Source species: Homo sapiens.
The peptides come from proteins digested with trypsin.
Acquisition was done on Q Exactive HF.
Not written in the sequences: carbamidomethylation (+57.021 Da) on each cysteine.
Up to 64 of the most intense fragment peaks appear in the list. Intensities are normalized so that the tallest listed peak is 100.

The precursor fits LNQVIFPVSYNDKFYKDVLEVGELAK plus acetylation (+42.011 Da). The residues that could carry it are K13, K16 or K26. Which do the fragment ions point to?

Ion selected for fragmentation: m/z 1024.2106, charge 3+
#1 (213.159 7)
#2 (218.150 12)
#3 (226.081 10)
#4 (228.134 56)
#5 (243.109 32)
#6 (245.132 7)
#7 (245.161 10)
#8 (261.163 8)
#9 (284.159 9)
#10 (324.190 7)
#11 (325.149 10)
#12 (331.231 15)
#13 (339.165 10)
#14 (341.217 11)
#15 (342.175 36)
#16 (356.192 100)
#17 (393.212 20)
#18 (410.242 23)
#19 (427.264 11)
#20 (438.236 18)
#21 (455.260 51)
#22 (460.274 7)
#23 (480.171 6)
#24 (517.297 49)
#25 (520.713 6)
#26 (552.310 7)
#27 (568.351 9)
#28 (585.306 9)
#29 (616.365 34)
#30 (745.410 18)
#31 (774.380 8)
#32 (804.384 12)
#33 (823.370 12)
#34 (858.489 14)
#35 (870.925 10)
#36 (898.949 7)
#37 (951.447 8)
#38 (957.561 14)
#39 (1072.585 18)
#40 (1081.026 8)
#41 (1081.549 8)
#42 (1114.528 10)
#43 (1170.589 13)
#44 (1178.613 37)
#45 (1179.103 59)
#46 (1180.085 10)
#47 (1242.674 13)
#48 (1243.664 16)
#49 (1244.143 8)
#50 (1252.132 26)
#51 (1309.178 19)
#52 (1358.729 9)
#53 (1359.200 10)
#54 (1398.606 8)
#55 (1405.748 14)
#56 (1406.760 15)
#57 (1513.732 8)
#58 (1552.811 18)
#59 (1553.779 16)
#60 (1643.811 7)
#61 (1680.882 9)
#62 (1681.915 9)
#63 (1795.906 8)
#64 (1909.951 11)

The modification must be on K16, not on K13, to fit y11 at 1242.674, y12 at 1405.748 and y13 at 1552.811. K16, not K26, is consistent with y5 at 517.297, y6 at 616.365 and y7 at 745.410. The residue carrying it is K16: LNQVIFPVSYNDKFYK[+42.0106]DVLEVGELAK.

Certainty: firm
Peak assignments: 213.159: internal VI, 218.150: y2, 228.134: b2, 243.109: internal NQ, 284.159: internal PVS, 331.231: y3, 339.165: b3-NH3, 341.217: internal QVI, 342.175: internal NQV, 356.192: b3, 427.264: a4, 438.236: b4-NH3, 455.260: b4, 460.274: y4, 480.171: internal SYND, 517.297: y5, 568.351: b5, 616.365: y6, 745.410: y7, 858.489: y8, 957.561: y9, 1072.585: y10, 1178.613: y20(2+), 1242.674: y11, 1252.132: y21(2+), 1405.748: y12, 1406.760: y12+i, 1552.811: y13